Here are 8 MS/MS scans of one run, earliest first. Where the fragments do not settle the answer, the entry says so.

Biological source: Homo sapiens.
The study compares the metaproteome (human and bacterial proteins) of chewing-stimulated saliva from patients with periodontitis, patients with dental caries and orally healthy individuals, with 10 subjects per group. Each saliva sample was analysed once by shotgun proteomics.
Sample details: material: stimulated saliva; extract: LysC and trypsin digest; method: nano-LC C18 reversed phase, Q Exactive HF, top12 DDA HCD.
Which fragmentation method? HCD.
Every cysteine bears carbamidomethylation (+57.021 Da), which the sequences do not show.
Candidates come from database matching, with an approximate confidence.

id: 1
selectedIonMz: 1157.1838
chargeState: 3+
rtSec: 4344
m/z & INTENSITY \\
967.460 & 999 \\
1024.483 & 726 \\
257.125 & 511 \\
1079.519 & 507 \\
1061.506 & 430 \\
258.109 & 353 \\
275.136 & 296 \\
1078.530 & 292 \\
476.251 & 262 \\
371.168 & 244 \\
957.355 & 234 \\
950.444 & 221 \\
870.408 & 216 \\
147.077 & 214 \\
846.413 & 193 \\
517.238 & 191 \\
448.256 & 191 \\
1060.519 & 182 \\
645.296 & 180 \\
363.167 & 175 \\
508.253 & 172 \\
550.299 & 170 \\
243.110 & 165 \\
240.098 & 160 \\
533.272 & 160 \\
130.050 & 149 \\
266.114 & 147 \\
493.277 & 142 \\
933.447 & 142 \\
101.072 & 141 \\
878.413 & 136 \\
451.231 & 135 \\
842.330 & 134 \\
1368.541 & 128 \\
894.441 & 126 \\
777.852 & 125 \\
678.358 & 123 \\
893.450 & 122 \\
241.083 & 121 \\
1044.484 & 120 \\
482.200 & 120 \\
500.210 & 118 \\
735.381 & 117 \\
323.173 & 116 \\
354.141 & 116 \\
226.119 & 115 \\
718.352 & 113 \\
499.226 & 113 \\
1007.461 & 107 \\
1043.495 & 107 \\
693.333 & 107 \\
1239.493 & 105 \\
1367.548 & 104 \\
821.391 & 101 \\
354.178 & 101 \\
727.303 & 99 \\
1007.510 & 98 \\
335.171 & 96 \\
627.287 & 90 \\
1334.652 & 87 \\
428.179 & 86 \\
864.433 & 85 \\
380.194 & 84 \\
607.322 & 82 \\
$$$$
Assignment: QGPPLGGQQSQPSAGDGN[Deamidated]QDDGPQQGPPQQGGQQQ
Reliability: unlikely, 30%
Alternative assignments: QGPPLGGQQSQPSAGDGNQDDGPQ[Deamidated]QGPPQQGGQQQ (unlikely, 15%); QGPPLGGQQSQPSAGDGNQ[Deamidated]DDGPQQGPPQQGGQQQ (unlikely, 15%); QGPPLGGQQSQPSAGDGNQDDGPQQ[Deamidated]GPPQQGGQQQ (unlikely, 10%)
The fragments leave the site open.
Peak annotations (top candidate):
* 101.072 = a1
* 130.050 = y1-NH3
* 147.077 = y1
* 226.119 = int QP
* 243.110 = int GGQ
* 257.125 = y2-H2O
* 258.109 = y2-NH3
* 266.114 = b3-NH3
* 275.136 = y2
* 323.173 = int PPQ
* 354.178 = int PQQ
* 363.167 = b4-NH3
* 371.168 = int GGQQ
* 380.194 = b4
* 428.179 = int PSAGD
* 451.231 = int PPQQ
* 476.251 = b5-NH3
* 493.277 = b5
* 500.210 = y5-NH3
* 508.253 = int PQQGP
* 517.238 = y5
* 533.272 = b6-NH3
* 550.299 = b6
* 607.322 = b7
* 645.296 = y6
* 718.352 = b8-NH3
* 735.381 = b8
* 846.413 = b9-NH3
* 870.408 = y8
* 933.447 = b10-NH3
* 967.460 = y9
* 1007.461 = y10-NH3
* 1024.483 = y10
* 1060.519 = b11-H2O
* 1061.506 = b11-NH3
* 1078.530 = b11

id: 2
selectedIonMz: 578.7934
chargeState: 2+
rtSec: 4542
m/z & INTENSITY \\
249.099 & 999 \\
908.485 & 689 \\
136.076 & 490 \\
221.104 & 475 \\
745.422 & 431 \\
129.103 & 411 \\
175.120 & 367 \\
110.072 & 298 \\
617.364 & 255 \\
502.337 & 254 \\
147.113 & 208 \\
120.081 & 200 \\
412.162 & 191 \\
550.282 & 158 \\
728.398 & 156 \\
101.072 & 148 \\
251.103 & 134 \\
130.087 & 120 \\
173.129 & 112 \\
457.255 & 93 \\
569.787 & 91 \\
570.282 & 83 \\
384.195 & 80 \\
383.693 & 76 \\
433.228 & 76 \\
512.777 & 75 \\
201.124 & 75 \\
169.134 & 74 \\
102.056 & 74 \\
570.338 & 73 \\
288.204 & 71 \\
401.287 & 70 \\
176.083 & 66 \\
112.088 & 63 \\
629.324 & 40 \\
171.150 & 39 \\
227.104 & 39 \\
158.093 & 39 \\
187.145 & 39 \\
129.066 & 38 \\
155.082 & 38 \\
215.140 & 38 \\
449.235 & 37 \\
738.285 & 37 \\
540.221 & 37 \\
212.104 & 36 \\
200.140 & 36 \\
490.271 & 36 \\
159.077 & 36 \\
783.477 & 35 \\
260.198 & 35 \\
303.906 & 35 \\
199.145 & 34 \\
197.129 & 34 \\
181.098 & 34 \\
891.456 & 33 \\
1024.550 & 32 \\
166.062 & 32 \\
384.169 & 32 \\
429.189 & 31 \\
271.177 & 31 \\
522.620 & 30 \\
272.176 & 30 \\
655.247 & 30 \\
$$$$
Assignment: [Gln->pyro-Glu]-QHYQDTLIR
Reliability: confident, 99%
Alternative assignments: none
Peak annotations:
* 101.072 = Q immonium
* 110.072 = H immonium
* 112.088 = R-NH3 immonium
* 136.076 = Y immonium
* 158.093 = y1-NH3
* 175.120 = y1
* 187.145 = int TL-CO
* 197.129 = int TL-H2O
* 215.140 = int TL
* 221.104 = a2
* 249.099 = b2
* 271.177 = y2-NH3
* 288.204 = y2
* 384.169 = a3
* 401.287 = y3
* 412.162 = b3
* 429.189 = int HYQ
* 502.337 = y4
* 540.221 = b4
* 569.787 = precursor-H2O^2+
* 570.282 = precursor-NH3^2+
* 617.364 = y5
* 655.247 = b5
* 728.398 = y6-NH3
* 738.285 = b6-H2O
* 745.422 = y6
* 891.456 = y7-NH3
* 908.485 = y7

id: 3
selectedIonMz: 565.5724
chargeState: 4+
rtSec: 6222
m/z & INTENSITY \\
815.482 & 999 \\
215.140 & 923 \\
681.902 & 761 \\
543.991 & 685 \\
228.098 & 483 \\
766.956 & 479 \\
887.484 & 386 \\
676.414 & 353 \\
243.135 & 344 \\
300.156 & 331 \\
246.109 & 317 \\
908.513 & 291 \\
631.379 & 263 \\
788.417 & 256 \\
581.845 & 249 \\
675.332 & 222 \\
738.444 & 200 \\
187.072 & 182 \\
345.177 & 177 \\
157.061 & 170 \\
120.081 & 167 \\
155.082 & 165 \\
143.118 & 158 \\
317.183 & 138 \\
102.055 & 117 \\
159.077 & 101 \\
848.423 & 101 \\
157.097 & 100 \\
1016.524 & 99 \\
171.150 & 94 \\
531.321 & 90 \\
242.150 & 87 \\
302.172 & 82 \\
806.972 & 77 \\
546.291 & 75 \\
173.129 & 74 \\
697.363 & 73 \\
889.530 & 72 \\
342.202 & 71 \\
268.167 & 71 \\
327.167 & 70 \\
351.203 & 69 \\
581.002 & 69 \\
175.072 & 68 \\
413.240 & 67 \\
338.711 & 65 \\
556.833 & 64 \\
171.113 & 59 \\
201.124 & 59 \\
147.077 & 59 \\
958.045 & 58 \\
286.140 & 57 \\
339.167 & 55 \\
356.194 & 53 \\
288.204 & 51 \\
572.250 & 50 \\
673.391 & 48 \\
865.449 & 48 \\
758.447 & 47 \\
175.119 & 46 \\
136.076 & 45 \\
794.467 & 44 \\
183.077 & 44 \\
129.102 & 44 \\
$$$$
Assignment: SSAVVGEPGITVTHLAVNRVPR
Reliability: confident, 99%
Alternative assignments: none
Peak annotations:
* 102.055 = E immonium
* 129.102 = int VG-CO
* 143.118 = int AV-CO
* 147.077 = a2
* 155.082 = int PG
* 157.061 = b2-H2O
* 157.097 = int VG
* 159.077 = int SA
* 171.113 = int AV
* 173.129 = int TV-CO
* 175.072 = b2
* 175.119 = y1
* 187.072 = int GE
* 201.124 = int TV
* 215.140 = int IT
* 228.098 = b3-H2O
* 246.109 = b3
* 268.167 = int PGI
* 286.140 = int VGE
* 302.172 = int TVT
* 317.183 = a4
* 327.167 = b4-H2O
* 345.177 = b4
* 531.321 = y9^2+
* 543.991 = y15^3+
* 581.845 = y10^2+
* 631.379 = y11^2+
* 673.391 = y12-NH3^2+
* 681.902 = y12^2+
* 738.444 = y13^2+
* 758.447 = y14-NH3^2+
* 766.956 = y14^2+
* 794.467 = y7-NH3
* 806.972 = y15-NH3^2+
* 815.482 = y15^2+
* 908.513 = y17^2+
* 958.045 = y18^2+

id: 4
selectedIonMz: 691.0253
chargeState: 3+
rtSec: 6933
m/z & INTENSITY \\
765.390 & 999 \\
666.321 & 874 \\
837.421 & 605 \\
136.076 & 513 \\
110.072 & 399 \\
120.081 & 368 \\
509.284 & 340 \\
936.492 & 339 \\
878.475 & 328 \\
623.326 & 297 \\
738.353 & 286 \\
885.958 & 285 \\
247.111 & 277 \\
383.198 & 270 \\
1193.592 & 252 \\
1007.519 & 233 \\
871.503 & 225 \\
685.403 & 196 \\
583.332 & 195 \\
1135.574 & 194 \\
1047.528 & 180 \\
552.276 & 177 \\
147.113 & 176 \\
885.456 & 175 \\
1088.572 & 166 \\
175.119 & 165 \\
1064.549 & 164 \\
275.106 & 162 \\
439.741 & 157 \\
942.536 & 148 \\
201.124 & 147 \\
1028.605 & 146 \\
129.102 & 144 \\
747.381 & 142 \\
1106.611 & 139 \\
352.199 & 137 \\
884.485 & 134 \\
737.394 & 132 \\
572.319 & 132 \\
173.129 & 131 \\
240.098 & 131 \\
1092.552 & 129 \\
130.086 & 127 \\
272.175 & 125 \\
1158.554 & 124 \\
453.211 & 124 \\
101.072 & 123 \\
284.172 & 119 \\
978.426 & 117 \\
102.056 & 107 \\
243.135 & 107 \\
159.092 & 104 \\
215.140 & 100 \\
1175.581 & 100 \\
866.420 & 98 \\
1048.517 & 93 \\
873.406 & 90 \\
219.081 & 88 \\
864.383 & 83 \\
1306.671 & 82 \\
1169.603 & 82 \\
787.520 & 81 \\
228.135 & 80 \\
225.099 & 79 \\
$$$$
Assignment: HSLDVNVIQ[Deamidated]QVVDNPQHK
Reliability: confident, 99%
Alternative assignments: none
Peak annotations:
* 101.072 = Q immonium
* 110.072 = H immonium
* 129.102 = y1-H2O
* 130.086 = y1-NH3
* 147.113 = y1
* 173.129 = int SL-CO
* 201.124 = int SL
* 215.140 = int IQ[Deamidated]-CO
* 225.099 = b2
* 228.135 = int QV
* 243.135 = int IQ[Deamidated]
* 284.172 = y2
* 383.198 = b7^2+
* 439.741 = b8^2+
* 453.211 = b4
* 509.284 = y4
* 552.276 = b5
* 623.326 = y5
* 666.321 = b6
* 737.394 = a7
* 738.353 = y6
* 747.381 = b7-H2O
* 765.390 = b7
* 837.421 = y7
* 878.475 = b8
* 936.492 = y8
* 1007.519 = b9
* 1047.528 = y9-NH3
* 1064.549 = y9
* 1135.574 = b10
* 1175.581 = y10-H2O
* 1193.592 = y10
* 1306.671 = y11

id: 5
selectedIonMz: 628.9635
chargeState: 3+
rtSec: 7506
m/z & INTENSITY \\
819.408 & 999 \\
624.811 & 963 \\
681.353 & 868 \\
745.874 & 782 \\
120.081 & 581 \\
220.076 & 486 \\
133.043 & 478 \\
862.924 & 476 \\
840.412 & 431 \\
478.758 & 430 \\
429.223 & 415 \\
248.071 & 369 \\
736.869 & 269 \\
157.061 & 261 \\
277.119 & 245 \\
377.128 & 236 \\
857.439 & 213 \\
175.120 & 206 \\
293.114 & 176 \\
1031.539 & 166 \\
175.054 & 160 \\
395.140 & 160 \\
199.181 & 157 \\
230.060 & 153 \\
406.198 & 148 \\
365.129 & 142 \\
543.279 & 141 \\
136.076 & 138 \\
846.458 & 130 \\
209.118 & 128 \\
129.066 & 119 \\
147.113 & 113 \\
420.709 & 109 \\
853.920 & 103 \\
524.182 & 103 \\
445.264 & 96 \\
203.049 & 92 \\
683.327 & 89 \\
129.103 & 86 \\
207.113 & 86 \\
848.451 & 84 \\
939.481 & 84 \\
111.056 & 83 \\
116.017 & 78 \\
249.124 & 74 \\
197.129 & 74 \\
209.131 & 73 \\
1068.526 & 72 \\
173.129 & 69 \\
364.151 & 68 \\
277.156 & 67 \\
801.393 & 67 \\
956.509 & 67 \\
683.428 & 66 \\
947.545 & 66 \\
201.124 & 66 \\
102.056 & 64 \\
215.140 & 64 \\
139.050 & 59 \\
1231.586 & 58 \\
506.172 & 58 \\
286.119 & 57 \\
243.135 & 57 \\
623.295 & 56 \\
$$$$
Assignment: CSFEIYEVPWENRR
Reliability: confident, 99%
Alternative assignments: none
Peak annotations:
* 102.056 = E immonium
* 120.081 = F immonium
* 133.043 = a1
* 136.076 = Y immonium
* 175.120 = y1
* 197.129 = int VP
* 215.140 = int EI-CO
* 220.076 = a2
* 230.060 = b2-H2O
* 243.135 = int EI
* 248.071 = b2
* 249.124 = int FE-CO
* 277.119 = int FE
* 277.156 = int IY
* 293.114 = int YE
* 364.151 = int SFE
* 377.128 = b3-H2O
* 395.140 = b3
* 406.198 = int EIY
* 420.709 = y6-NH3^2+
* 429.223 = y6^2+
* 445.264 = y3
* 478.758 = y7^2+
* 506.172 = b4-H2O
* 524.182 = b4
* 543.279 = y8^2+
* 624.811 = y9^2+
* 681.353 = y10^2+
* 683.327 = int PWENR
* 736.869 = y11-H2O^2+
* 745.874 = y11^2+
* 819.408 = y12^2+
* 840.412 = y6-NH3
* 853.920 = y13-H2O^2+
* 857.439 = y6
* 862.924 = y13^2+
* 939.481 = y7-NH3
* 956.509 = y7
* 1068.526 = y8-NH3
* 1231.586 = y9-NH3

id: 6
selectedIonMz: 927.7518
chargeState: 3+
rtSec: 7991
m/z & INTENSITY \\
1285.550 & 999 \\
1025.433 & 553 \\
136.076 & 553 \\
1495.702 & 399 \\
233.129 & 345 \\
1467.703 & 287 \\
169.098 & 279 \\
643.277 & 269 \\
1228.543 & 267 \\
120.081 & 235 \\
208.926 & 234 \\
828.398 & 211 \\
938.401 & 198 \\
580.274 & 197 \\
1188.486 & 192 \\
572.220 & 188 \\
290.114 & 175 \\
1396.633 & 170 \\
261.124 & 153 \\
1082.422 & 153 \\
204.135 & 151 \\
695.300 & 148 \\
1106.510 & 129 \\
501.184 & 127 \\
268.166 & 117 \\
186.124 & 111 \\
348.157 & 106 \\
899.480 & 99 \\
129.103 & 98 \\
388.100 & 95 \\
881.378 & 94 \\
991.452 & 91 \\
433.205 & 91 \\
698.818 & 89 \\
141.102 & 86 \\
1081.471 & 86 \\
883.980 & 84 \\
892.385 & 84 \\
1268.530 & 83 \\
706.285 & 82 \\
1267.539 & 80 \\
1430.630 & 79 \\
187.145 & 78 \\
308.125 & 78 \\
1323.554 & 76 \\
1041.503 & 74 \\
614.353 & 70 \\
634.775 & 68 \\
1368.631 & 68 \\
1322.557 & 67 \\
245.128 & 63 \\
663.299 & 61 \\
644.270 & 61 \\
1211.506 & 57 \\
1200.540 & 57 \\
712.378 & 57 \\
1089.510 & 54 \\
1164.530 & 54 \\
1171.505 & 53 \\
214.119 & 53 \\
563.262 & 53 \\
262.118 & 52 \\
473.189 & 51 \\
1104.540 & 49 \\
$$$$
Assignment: GSYFNPGSRDFPAVPYSGWDFNDGK isolated at M+1
Reliability: probable, 90%
Alternative assignments: none
Peak annotations:
* 120.081 = F immonium
* 129.103 = y1-H2O
* 136.076 = Y immonium
* 141.102 = int PA-CO
* 169.098 = int PA
* 186.124 = y2-H2O
* 204.135 = y2
* 233.129 = int PY-CO
* 245.128 = int FP
* 261.124 = int PY
* 262.118 = int FN
* 268.166 = int PAV
* 290.114 = b3-H2O
* 308.125 = b3
* 348.157 = y6^2+
* 433.205 = y4
* 580.274 = y5
* 643.277 = y11^2+
* 663.299 = b12^2+
* 695.300 = y6
* 698.818 = b13^2+
* 706.285 = b7-NH3
* 881.378 = y7
* 938.401 = y8
* 1025.433 = y9
* 1081.471 = b10
* 1106.510 = y20^2+
* 1200.540 = a11
* 1211.506 = b11-NH3
* 1228.543 = b11
* 1267.539 = y11-H2O
* 1268.530 = y11-NH3
* 1285.550 = y11
* 1368.631 = a13
* 1396.633 = b13
* 1467.703 = a14
* 1495.702 = b14

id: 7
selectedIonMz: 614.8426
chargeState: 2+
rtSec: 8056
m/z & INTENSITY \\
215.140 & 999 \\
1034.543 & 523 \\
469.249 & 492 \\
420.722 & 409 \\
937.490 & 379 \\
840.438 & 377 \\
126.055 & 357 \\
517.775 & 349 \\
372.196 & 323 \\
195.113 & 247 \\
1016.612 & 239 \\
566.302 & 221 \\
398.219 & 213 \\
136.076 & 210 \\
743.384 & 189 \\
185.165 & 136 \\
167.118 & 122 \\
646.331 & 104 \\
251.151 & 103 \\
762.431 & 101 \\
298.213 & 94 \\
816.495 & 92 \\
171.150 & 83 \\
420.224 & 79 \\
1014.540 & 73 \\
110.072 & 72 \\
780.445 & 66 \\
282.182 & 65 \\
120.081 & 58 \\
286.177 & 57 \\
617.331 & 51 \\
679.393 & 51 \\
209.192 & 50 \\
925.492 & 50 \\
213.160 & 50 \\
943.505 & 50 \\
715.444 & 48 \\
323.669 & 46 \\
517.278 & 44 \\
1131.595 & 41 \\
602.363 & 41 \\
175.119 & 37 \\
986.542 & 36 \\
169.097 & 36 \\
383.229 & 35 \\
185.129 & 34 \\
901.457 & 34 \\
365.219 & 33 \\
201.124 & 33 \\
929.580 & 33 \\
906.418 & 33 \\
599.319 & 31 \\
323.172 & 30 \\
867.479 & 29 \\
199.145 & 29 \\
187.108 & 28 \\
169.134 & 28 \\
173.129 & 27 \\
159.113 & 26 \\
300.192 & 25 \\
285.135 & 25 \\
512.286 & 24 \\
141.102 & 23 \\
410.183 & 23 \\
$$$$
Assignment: PPPPPPPQFVR
Reliability: possible, 40%
Alternative assignments: none
Peak annotations:
* 120.081 = F immonium
* 167.118 = a2
* 175.119 = y1
* 195.113 = b2
* 937.490 = b9-H2O

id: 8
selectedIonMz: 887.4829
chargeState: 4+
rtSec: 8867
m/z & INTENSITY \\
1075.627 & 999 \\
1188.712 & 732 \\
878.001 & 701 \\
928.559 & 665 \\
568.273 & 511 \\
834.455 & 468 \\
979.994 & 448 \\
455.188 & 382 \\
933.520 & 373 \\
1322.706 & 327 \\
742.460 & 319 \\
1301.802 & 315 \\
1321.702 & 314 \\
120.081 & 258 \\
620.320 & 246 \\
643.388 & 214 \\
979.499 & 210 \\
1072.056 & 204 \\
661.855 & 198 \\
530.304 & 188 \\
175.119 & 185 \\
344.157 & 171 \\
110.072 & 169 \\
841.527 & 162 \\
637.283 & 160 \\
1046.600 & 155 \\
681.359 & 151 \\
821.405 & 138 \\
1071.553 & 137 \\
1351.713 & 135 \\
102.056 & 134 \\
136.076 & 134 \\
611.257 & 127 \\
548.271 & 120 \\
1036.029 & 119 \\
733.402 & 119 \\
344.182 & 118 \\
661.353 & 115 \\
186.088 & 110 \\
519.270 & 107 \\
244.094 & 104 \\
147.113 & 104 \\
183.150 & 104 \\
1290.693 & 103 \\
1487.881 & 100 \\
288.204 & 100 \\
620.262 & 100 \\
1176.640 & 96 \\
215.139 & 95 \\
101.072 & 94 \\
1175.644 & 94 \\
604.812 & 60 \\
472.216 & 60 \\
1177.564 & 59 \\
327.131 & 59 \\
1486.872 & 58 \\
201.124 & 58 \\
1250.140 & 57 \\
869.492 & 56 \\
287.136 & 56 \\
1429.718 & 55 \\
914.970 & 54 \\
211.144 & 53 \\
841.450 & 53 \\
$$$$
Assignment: [Acetyl]-GYVNPNYTGRIRLDIQGTGQLLFSVVINQLR
Reliability: probable, 90%
Alternative assignments: none
Peak annotations:
* 101.072 = Q immonium
* 120.081 = F immonium
* 136.076 = Y immonium
* 175.119 = y1
* 186.088 = int QG
* 287.136 = int QGT
* 288.204 = y2
* 344.157 = b3-H2O
* 530.304 = y4
* 643.388 = y5
* 742.460 = y6
* 841.527 = y7
* 878.001 = y16-H2O^2+
* 928.559 = y8
* 1075.627 = y9
* 1188.712 = y10
* 1301.802 = y11
* 1486.872 = y13
* 1487.881 = y13 isotope